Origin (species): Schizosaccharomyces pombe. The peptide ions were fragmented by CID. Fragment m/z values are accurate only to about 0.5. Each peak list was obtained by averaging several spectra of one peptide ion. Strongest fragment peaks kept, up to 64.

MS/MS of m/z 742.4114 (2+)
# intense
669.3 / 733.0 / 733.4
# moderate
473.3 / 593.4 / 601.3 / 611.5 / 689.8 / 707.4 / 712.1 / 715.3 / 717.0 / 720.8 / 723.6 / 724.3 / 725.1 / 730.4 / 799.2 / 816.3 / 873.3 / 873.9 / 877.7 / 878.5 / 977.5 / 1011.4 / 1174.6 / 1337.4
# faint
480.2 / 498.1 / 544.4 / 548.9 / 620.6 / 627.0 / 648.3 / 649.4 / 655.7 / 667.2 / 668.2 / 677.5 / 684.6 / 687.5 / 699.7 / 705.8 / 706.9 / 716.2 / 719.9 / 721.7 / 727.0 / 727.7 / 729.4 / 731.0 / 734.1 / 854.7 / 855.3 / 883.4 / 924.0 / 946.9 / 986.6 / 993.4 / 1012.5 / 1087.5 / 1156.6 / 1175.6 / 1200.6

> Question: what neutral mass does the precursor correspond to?
Take the m/z, subtract 1.00728, multiply what remains by 2, and you get 1482.808 Da.

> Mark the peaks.
ion	m/z
y3 +YYK	473.3
y5 +GA	601.3
y6 +Q	729.4
y7 +S	816.3
y8 +G	873.3
y9 +L	986.6
y10 +T	1087.5
y11 +I	1200.6
y13^2 +VI	706.9
b5	498.1
b6 +L	611.5
b7 +G	668.2
b9 +SQ	883.4
b11 +GA	1011.4
b12 +Y	1174.6
b5-18	480.2
b6-18	593.4
b11-18	993.4
b12-18	1156.6
y4 or y10^2	544.4
precursor-18^2	733.4
b11 isotope	1012.5
b12 isotope	1175.6

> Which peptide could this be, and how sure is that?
{"AVIITLGSQGAYYK": "99%"}